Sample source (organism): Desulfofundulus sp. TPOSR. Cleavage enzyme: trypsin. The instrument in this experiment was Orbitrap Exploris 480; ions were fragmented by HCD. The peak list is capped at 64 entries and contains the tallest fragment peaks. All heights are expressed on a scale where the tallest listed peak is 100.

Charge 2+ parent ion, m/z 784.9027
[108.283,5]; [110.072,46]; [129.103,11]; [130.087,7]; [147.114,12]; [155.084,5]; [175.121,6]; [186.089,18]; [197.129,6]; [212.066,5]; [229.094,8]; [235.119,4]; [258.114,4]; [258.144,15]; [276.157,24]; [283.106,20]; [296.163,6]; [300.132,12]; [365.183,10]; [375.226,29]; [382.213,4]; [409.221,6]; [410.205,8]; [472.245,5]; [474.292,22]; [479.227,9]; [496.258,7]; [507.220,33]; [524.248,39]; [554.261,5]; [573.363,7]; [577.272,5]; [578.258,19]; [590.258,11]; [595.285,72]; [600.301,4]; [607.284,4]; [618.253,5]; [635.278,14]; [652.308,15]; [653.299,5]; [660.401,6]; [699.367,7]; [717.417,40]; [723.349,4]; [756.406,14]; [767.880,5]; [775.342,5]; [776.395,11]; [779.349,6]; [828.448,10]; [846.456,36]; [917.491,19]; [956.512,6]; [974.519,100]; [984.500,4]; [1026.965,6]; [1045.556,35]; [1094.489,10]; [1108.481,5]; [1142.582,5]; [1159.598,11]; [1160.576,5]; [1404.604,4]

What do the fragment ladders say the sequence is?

The precursor m/z of 784.9027 at charge 2+ translates to a neutral mass of 1567.791 Da.

y series read C-terminus first; origin at water plus a proton (19.018):
y1 147.114: +128.096 = K
y2 276.157: +129.043 = E
y3 375.226: +99.069 = V
y4 474.292: +99.066 = V
y5 573.363: +99.071 = V
y6 660.401: +87.038 = S
y7 717.417: +57.016 = G
y8 846.456: +129.039 = E
y9 917.491: +71.035 = A
y10 974.519: +57.028 = G
y11 1045.556: +71.037 = A
y12 1159.598: +114.042 = N
From the end of the y ladder to the whole peptide (MH+): 409.20 = an open gap

The b series goes from the N-terminus, and its starting value is a proton (1.007):
b 296.163: +295.156 = an open gap
b 410.205: +114.042 = N
b 524.248: +114.043 = N
b 595.285: +71.037 = A
b 652.308: +57.023 = G
b 723.349: +71.041 = A

The steps fix {295.156}NNAGAEGSVVVEK, where a mass stands for residues that they leave open.

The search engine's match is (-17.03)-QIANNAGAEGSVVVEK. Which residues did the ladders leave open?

The gap of 295.156 is (-17.03)-QIA, calculated 295.153.
Calculated mass 1567.784 Da; observed 1567.791 Da.

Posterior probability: 0.99
Fragment assignments: y1-H2O 129.103, y1-NH3 130.087, y1 147.114, internal AN 186.089, a2 197.129, internal NN 229.094, y2-H2O 258.144, y2 276.157, b3 296.163, internal ANN 300.132, y3 375.226, a4 382.213, b4 410.205, y4 474.292, b5-NH3 507.220, b5 524.248, y5 573.363, b6-H2O 577.272, b6-NH3 578.258, b6 595.285, b7-NH3 635.278, b7 652.308, y6 660.401, y7 717.417, b8 723.349, precursor-NH3++ 776.395, y8-H2O 828.448, y8 846.456, y9 917.491, y10-H2O 956.512, y10 974.519, y11 1045.556, y12-NH3 1142.582, y12 1159.598